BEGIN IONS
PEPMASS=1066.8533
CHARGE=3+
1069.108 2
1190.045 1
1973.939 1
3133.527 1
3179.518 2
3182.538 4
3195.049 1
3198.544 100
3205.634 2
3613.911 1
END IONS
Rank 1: NYSEGLSVHTHIVSTSNFSETSAFM[+15.9949]PVLK (confidence 60%)
Fragment assignments: 1973.939 [b(18)], 3198.544 [parent]

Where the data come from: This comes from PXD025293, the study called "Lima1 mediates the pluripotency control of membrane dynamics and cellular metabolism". Sample source (organism): Mus musculus. Conditions of this sample: treatment: proximity-dependent biotinylation of Lima1 interactors; extract: anti-biotin antibody enrichment of biotinylated peptides. The digesting enzyme was trypsin. The instrument used was timsTOF Pro. Processing: isotope clusters collapsed and converted to charge 1; other peaks left as measured.